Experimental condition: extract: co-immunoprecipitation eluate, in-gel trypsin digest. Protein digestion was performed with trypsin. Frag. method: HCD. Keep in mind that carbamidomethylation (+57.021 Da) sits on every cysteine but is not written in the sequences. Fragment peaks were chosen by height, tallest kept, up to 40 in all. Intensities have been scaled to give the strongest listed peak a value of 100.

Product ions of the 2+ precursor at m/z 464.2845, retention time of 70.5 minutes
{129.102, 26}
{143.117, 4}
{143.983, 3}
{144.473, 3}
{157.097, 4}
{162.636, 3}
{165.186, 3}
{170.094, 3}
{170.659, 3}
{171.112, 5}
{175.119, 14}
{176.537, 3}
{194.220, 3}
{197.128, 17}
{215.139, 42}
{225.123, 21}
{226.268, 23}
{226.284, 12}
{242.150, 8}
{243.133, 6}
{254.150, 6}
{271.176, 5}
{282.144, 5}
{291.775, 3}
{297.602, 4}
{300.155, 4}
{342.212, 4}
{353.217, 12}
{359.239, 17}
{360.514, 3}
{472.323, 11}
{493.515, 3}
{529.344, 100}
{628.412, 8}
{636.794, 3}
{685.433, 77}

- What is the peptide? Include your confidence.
  VAEVVALAR, probability 0.95

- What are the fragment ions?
  175.119 = y1, 359.239 = y3, 529.344 = y5, 628.412 = y6, 171.112 = b2, 300.155 = b3, 342.212 = y3-NH3, 282.144 = b3-H2O, 143.117 = a2

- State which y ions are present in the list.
  y1, y3, y5 and y6.